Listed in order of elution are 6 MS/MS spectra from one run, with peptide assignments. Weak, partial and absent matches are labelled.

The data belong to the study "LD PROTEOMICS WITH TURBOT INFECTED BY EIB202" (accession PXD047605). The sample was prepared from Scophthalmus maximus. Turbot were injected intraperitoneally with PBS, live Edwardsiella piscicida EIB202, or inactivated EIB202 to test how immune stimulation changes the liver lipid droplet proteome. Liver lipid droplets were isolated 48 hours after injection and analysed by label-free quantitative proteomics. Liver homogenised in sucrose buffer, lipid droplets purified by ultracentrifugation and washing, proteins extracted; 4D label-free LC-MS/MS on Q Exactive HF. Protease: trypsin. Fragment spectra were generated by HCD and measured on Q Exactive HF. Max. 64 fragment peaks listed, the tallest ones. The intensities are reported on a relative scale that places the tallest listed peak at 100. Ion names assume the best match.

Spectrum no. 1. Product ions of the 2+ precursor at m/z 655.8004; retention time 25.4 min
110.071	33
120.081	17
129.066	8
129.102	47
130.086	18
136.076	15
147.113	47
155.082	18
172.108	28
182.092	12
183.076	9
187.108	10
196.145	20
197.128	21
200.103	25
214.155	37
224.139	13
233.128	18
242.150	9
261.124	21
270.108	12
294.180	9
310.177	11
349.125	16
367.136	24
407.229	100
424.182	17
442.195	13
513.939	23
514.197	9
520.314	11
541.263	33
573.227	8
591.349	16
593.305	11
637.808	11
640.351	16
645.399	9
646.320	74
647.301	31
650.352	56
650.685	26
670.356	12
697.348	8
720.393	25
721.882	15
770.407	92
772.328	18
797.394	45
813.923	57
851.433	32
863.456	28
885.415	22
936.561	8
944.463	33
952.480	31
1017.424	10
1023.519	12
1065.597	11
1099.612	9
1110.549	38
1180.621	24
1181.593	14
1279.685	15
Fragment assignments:
y1 +K: 147.113
y2 +F: 294.180
y6: 593.305
y8 +GF: 797.394
y9 +F: 944.463
y10++ +H: 541.263
b3 +NN(+0.98)H: 367.136
b10: 1017.424
y1-H2O: 129.102
y1-NH3: 130.086
b3-H2O: 349.125
H immonium: 110.071
F immonium: 120.081
Proposed sequence: NN(+0.98)HFGFGAGNFK
Conf.: toss-up
Other possibilities: N(+0.98)NHFGFGAGNFK [toss-up]
Observed mass: 1309.586 Da

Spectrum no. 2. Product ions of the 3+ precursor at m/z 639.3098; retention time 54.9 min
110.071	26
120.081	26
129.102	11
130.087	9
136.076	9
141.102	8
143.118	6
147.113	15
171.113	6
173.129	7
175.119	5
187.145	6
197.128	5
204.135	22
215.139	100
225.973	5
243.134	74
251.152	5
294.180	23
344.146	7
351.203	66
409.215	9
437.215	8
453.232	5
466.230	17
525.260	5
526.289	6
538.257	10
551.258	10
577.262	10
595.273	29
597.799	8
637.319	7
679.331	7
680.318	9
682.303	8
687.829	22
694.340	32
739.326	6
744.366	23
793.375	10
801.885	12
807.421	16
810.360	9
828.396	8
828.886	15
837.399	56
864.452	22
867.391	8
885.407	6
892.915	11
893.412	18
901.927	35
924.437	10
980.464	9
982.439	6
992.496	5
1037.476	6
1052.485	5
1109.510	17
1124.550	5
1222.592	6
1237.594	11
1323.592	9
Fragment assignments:
y1 +K: 147.113
y2 +F: 294.180
y3 +D(+57.02): 466.230
y4 +E: 595.273
y5 +V: 694.340
y6 +L: 807.421
y7 +G: 864.452
y8 +Q: 992.496
y10 +NM: 1237.594
y11++ +H: 687.829
y12++ +L: 744.366
y13++ +D: 801.885
y14++ +A: 837.399
y15++ +E: 901.927
b2 +LE: 243.134
b6: 679.331
b7 +N: 793.375
b8 +M: 924.437
b9 +Q: 1052.485
b10 +G: 1109.510
b11 +L: 1222.592
b15++: 885.407
y1-H2O: 129.102
y1-NH3: 130.087
y4-H2O: 577.262
y14-H2O++: 828.396
y14-NH3++: 828.886
y15-H2O++: 892.915
y15-NH3++: 893.412
a2: 215.139
int GL-CO: 143.118
int GL: 171.113
int LH: 251.152
int ADLH: 437.215
H immonium: 110.071
F immonium: 120.081
Proposed sequence: LEADLHNMQGLVED(+57.02)FK
Conf.: toss-up
Other possibilities: LEADLHNMQGLVE(+57.02)DFK [long shot]
Observed mass: 1914.908 Da

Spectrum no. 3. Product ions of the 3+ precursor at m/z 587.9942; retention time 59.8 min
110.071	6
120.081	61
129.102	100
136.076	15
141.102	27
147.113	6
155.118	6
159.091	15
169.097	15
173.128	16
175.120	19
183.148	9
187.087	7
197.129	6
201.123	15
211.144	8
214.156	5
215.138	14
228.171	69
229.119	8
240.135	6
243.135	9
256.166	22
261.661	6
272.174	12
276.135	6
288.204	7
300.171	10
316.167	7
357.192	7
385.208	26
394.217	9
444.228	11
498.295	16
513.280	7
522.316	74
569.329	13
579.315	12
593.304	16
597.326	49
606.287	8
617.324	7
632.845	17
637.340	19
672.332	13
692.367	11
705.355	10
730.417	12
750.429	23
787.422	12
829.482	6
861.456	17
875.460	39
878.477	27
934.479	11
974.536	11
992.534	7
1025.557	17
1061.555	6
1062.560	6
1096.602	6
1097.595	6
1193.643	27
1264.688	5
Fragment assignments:
y1 +R: 175.120
y2 +L: 288.204
y4 +PH: 522.316
y4++: 261.661
y5 +D: 637.340
y6 +L: 750.429
y7 +Q: 878.477
y8 +F: 1025.557
y8++: 513.280
y9 +A: 1096.602
y10 +P: 1193.643
y10++: 597.326
y11 +A: 1264.688
y11++: 632.845
b2 +(+57.02)-VV: 256.166
b3 +E: 385.208
b4 +I: 498.295
b5 +A: 569.329
y7-NH3: 861.456
a1: 129.102
a2: 228.171
int AP-CO: 141.102
int AP: 169.097
int VE-CO: 201.123
int EI-CO: 215.138
int VE: 229.119
int APA: 240.135
int EI: 243.135
int FQ: 276.135
int PAF: 316.167
int PAFQ: 444.228
int PAFQLD: 672.332
H immonium: 110.071
F immonium: 120.081
Proposed sequence: (+57.02)-VVEIAPAFQLDPHLR
Conf.: likely
Other possibilities: -
Observed mass: 1760.961 Da

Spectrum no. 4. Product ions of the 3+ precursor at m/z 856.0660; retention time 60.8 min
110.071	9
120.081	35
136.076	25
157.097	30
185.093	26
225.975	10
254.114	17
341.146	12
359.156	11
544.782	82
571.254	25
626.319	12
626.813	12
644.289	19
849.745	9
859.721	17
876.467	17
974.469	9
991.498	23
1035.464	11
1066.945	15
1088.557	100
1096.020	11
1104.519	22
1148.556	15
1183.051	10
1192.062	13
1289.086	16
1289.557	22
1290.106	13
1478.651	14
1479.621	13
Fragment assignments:
y7: 876.467
y8 +N(+0.98): 991.498
y9 +P: 1088.557
y9++: 544.782
y10++ +Y: 626.319
y19++: 1104.519
b2 +SP: 185.093
b4 +SS: 359.156
b14: 1478.651
y8-NH3: 974.469
y19-NH3++: 1096.020
y21-NH3++: 1183.051
b3-H2O: 254.114
b4-H2O: 341.146
a2: 157.097
H immonium: 110.071
F immonium: 120.081
Y immonium: 136.076
Proposed sequence: SPSSPVSC(+57.02)HATGFYPN(+0.98)SAMLLWR
Conf.: very likely
Other possibilities: -
Theoretical neutral mass: 2565.1781 Da | Precursor error: -0.7 ppm | Share of listed intensity explained: 69% | Bonds covered: 6 of 22 | Observed mass: 2565.176 Da | Order not fixed by the main ion series: S1-P2, P5-F13, S17-R23

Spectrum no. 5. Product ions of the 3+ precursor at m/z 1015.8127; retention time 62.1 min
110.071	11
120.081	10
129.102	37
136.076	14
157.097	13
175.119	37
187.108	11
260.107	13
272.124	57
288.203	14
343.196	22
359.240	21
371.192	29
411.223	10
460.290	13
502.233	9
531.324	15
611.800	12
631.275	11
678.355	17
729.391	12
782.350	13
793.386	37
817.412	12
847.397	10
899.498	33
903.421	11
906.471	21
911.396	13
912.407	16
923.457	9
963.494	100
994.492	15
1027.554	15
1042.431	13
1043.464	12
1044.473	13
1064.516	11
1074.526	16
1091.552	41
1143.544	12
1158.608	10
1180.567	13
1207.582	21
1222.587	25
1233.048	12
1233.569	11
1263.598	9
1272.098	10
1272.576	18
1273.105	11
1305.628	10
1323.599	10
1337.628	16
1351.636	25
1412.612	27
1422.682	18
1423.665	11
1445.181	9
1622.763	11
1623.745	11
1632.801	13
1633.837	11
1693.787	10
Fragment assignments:
y1 +R: 175.119
y2 +I: 288.203
y3 +A: 359.240
y4 +T: 460.290
y5 +A: 531.324
y6 +M(+15.99): 678.355
y7 +D: 793.386
y8 +L: 906.471
y9 +G: 963.494
y10 +Q: 1091.552
y11 +M: 1222.587
y11++: 611.800
y12 +E: 1351.636
y13 +A: 1422.682
y15 +PL: 1632.801
y21++: 1143.544
y23++ +GA: 1207.582
y24++ +E: 1272.098
y25++ +M: 1337.628
b2 +GV: 157.097
b3 +D: 272.124
b4 +V: 371.192
b5 +M: 502.233
b6 +E: 631.275
b14: 1412.612
b16 +PL: 1622.763
b17 +A: 1693.787
b17++: 847.397
y7-CH4SO: 729.391
y9-CH4SO: 899.498
y10-CH4SO: 1027.554
y10-NH3: 1074.526
a2: 129.102
a4: 343.196
int MQ: 260.107
int PLAE: 411.223
H immonium: 110.071
Proposed sequence: GVDVMEGASIHSNDPLAEMQGLDM(+15.99)ATAIR isolated at M+1
Conf.: near certain
Other possibilities: -
Theoretical neutral mass: 3043.4049 Da | Share of listed intensity explained: 72% | Bonds covered: 20 of 28 | Observed mass: 3044.416 Da (M+1 peak) | Order not fixed by the main ion series: G1-V2, G7-A8, S9-D14, P15-L16

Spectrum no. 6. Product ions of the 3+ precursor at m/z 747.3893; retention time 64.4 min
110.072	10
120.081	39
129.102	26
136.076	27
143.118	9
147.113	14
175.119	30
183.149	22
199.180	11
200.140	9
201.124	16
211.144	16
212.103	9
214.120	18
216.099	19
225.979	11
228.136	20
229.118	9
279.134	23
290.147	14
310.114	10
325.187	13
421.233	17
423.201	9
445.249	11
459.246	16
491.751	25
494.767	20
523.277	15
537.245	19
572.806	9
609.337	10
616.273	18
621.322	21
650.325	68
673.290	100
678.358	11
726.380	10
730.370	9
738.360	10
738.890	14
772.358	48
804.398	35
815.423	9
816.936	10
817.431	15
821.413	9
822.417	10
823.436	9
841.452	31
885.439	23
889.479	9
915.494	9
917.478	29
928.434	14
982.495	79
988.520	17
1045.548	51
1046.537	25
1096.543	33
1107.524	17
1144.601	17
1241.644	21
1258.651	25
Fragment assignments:
y1 +R: 175.119
y2 +D: 290.147
y5 +PND: 616.273
y6 +G: 673.290
y7 +V: 772.358
y8 +L: 885.439
y9 +P: 982.495
y9++: 491.751
y10 +N: 1096.543
b2 +DH(+57.02): 310.114
b3 +I: 423.201
b3++: 212.103
b4 +N: 537.245
b5 +L: 650.325
b7 +PG: 804.398
b8 +I: 917.478
b8++: 459.246
b9 +A: 988.520
b9++: 494.767
b10 +G: 1045.548
b10++: 523.277
b11 +V: 1144.601
b11++: 572.806
b12 +N: 1258.651
b13++ +P: 678.358
b12-NH3: 1241.644
b12-NH3++: 621.322
b14-NH3++: 726.380
int LP-CO: 183.149
int IN-CO: 200.140
int LP: 211.144
int VN: 214.120
int IN: 228.136
int NLP: 325.187
H immonium: 110.072
Proposed sequence: DH(+57.02)INLPGIAGVNPLVGPNDDR
Conf.: toss-up
Other possibilities: D(+57.02)HINLPGIAGVNPLVGPNDDR [long shot]
Observed mass: 2239.146 Da